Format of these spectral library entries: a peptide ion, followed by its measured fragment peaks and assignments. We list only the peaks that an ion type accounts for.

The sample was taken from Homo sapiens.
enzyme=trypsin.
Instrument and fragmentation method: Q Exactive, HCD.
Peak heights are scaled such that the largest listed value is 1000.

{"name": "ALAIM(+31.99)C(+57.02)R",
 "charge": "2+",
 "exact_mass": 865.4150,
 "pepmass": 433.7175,
 "mz": [86.098,112.088,157.134,175.120,185.130,256.168,318.127,324.069,481.159,498.181,611.272,682.305],
 "rel_int": [1000,21,777,100,229,24,53,19,27,120,99,324],
 "ann": ["imm L/I","imm R-NH3","a2","y1","b2","b3","y2-NH3","internal M(+31.99)C(+57.02)","y3-NH3","y3","y4","y5"]}
Reliability: 90%

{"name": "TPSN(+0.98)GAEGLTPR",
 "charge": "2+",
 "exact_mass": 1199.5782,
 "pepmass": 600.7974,
 "mz": [84.045,86.097,101.071,102.055,112.087,129.066,129.113,145.061,157.097,157.109,158.093,167.083,171.113,173.056,175.119,181.098,185.056,185.092,199.108,201.087,203.066,242.077,244.092,255.146,258.110,260.087,268.130,272.172,282.109,286.140,300.119,373.221,383.153,401.166,486.308,501.749,541.266,543.326,550.274,591.789,654.358,672.367,743.410,783.395,800.427,897.441,898.435,915.454,984.475,985.464,1002.487,1099.531],
 "rel_int": [111,271,44,87,105,42,28,37,369,36,112,131,982,32,476,32,27,282,672,122,41,26,25,248,26,34,84,294,79,132,147,163,27,88,69,35,97,650,477,41,35,327,171,27,822,30,74,721,125,40,1000,33],
 "ann": ["imm E-H2O","imm L/I","internal GA-CO","imm E","imm R-NH3","internal GA","imm R","internal N(+0.98)G-CO","internal PS-CO","y1-H2O","y1-NH3","internal PS-H2O","a2","internal N(+0.98)G","y1","b2-H2O","internal SN(+0.98)-H2O","internal PS","b2","internal AE","internal SN(+0.98)","internal SN(+0.98)G-H2O","internal N(+0.98)GA","y2-NH3","internal GAE","internal SN(+0.98)G","b3-H2O","y2","internal PSN(+0.98)-H2O","b3","internal PSN(+0.98)","y3","b4-H2O","b4","y4","y10(2+)","y11-H2O(2+)","y5","y11(2+)","precursor-H2O(2+)","y6-H2O","y6","y7","y8-NH3","y8","y9-H2O","y9-NH3","y9","y10-H2O","y10-NH3","y10","y11"]}
Reliability: 99%